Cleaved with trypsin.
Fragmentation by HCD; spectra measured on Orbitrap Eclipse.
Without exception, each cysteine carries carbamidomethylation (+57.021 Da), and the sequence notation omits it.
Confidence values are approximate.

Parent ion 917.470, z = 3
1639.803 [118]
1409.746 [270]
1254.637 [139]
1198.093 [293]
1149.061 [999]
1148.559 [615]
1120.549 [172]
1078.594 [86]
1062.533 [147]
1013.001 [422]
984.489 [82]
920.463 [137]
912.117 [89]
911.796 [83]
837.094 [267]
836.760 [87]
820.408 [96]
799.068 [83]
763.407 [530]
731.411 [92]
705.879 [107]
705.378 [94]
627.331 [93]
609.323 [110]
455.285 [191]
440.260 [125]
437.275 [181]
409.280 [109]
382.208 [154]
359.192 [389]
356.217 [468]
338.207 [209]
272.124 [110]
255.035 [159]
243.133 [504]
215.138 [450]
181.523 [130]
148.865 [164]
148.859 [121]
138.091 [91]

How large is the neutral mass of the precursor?
2749.388 Da = 3 × (m/z − 1.00728).

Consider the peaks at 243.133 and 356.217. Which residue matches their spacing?
Measured gap 113.084 versus residue mass 113.084: a match to leucine or isoleucine (L/I).

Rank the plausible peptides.
1. EILVGDVGQTVDDPYATFVKMLPDK (0.99)

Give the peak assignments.
359.192 y3
731.411 y6
1078.594 y9
1409.746 y12
705.378 y12^2+
1639.803 y14
820.408 y14^2+
920.463 y16^2+
984.489 y17^2+
1013.001 y18^2+
1062.533 y19^2+
1148.559 y21^2+
1198.093 y22^2+
799.068 y22^3+
1254.637 y23^2+
836.760 y23^3+
243.133 b2
356.217 b3
455.285 b4
627.331 b6
338.207 b3-H2O
437.275 b4-H2O
609.323 b6-H2O
215.138 a2
911.796 p-NH3^3+
272.124 int VGD
705.879 y12^2+ isotope
1149.061 y21^2+ isotope